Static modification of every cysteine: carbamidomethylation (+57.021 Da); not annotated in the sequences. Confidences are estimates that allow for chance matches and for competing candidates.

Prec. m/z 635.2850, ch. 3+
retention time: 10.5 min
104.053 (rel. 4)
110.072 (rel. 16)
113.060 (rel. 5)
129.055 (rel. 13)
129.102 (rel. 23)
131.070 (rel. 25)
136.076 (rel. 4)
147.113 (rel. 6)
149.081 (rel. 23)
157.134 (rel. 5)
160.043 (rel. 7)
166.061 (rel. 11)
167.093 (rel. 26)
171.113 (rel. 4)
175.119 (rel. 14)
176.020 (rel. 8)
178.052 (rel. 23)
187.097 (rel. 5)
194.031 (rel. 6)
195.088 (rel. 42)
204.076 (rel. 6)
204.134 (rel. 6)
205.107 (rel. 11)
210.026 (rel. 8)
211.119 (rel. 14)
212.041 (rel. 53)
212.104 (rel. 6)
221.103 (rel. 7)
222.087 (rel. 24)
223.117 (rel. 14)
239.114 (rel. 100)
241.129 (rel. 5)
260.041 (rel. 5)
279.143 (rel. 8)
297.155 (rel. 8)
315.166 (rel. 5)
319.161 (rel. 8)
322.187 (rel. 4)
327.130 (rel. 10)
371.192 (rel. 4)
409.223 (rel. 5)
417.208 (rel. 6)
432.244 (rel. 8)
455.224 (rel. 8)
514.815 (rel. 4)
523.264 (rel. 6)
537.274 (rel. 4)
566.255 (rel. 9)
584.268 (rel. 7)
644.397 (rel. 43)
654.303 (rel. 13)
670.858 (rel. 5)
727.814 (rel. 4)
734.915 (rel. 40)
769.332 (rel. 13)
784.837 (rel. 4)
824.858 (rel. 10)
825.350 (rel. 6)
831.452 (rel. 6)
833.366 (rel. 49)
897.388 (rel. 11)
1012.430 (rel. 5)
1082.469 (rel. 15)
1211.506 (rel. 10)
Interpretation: THPNDKEGQQDMNSFR
Estimated probability: 99%
Modified residues: none; Elemental formula: C77H118N26O29S; Error: +2.8 ppm; Intensity explained: 39%; Backbone bonds with an ion: 12 of 15; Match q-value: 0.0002; Organism: Mus musculus; Neutral mass: 1902.833 Da
Assignments:
104.053 (rel. 4) immonium M
110.072 (rel. 16) immonium H
113.060 (rel. 5) ?
129.055 (rel. 13) ?
129.102 (rel. 23) ?
131.070 (rel. 25) ?
136.076 (rel. 4) ?
147.113 (rel. 6) ?
149.081 (rel. 23) ?
157.134 (rel. 5) ?
160.043 (rel. 7) ?
166.061 (rel. 11) ?
167.093 (rel. 26) ?
171.113 (rel. 4) ?
175.119 (rel. 14) y(1)
176.020 (rel. 8) ?
178.052 (rel. 23) ?
187.097 (rel. 5) ?
194.031 (rel. 6) ?
195.088 (rel. 42) ?
204.076 (rel. 6) ?
204.134 (rel. 6) ?
205.107 (rel. 11) ?
210.026 (rel. 8) ?
211.119 (rel. 14) a(2)
212.041 (rel. 53) ?
212.104 (rel. 6) ?
221.103 (rel. 7) b(2)-H2O
222.087 (rel. 24) ?
223.117 (rel. 14) ?
239.114 (rel. 100) b(2)
241.129 (rel. 5) ?
260.041 (rel. 5) ?
279.143 (rel. 8) ?
297.155 (rel. 8) int KEG-H2O
315.166 (rel. 5) int KEG
319.161 (rel. 8) ?
322.187 (rel. 4) y(2)
327.130 (rel. 10) int PND
371.192 (rel. 4) ?
409.223 (rel. 5) y(3)
417.208 (rel. 6) ?
432.244 (rel. 8) ?
455.224 (rel. 8) int PNDK
514.815 (rel. 4) ?
523.264 (rel. 6) y(4)
537.274 (rel. 4) ?
566.255 (rel. 9) ?
584.268 (rel. 7) int PNDKE
644.397 (rel. 43) ?
654.303 (rel. 13) y(5)
670.858 (rel. 5) ?
727.814 (rel. 4) y(12)++
734.915 (rel. 40) ?
769.332 (rel. 13) y(6)
784.837 (rel. 4) y(13)++
824.858 (rel. 10) y(14)-NH3++
825.350 (rel. 6) ?
831.452 (rel. 6) ?
833.366 (rel. 49) y(14)++
897.388 (rel. 11) y(7)
1012.430 (rel. 5) ?
1082.469 (rel. 15) y(9)
1211.506 (rel. 10) y(10)

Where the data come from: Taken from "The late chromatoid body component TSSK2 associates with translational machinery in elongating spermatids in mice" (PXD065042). The sample is from Mus musculus. The sample: strain: C57BL/6; material: testis lysate; treatment: anti-TSSK2 immunoprecipitation; extract: co-immunoprecipitation on Protein G beads. Protease for the digest: trypsin. MS instrument: Q Exactive HF | fragmentation: HCD.